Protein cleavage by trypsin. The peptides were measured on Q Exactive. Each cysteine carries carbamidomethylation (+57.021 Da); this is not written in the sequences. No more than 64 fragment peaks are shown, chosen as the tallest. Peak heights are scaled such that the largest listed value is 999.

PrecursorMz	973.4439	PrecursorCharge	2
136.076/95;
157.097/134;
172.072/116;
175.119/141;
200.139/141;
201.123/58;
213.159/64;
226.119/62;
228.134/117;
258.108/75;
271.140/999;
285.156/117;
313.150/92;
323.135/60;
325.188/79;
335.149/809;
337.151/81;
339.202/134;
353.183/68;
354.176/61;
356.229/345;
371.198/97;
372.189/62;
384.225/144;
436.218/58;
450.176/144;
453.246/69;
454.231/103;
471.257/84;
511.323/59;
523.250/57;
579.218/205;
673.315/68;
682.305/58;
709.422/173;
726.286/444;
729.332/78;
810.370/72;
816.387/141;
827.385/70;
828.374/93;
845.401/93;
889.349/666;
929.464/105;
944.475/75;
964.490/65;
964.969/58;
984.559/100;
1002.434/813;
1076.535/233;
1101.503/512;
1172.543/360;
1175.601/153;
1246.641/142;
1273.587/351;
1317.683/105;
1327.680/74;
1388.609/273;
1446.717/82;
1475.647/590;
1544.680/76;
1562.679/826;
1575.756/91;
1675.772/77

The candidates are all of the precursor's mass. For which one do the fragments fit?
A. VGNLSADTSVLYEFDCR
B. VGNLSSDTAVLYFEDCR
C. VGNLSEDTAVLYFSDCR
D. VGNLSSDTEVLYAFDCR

B. The b and y ion matches total 16 for A, 21 for B, 11 for C and 14 for D.

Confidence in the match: very likely, 90%
Fragment ions: 136.076 is imm Y | 157.097 is b2 | 172.072 is GN internal | 175.119 is y1 | 200.139 is NL-CO internal | 201.123 is LS internal | 213.159 is VL internal | 228.134 is NL internal | 271.140 is b3 | 285.156 is GNL internal | 335.149 is y2 | 356.229 is a4 | 372.189 is GNLS internal | 384.225 is b4 | 450.176 is y3 | 453.246 is b5-H2O | 454.231 is b5-NH3 | 471.257 is b5 | 579.218 is y4 | 673.315 is b7 | 726.286 is y5 | 827.385 is b9-H2O | 828.374 is b9-NH3 | 845.401 is b9 | 889.349 is y6 | 944.475 is b10 | 1002.434 is y7 | 1101.503 is y8 | 1172.543 is y9 | 1273.587 is y10 | 1388.609 is y11 | 1475.647 is y12 | 1544.680 is y13-H2O | 1562.679 is y13 | 1675.772 is y14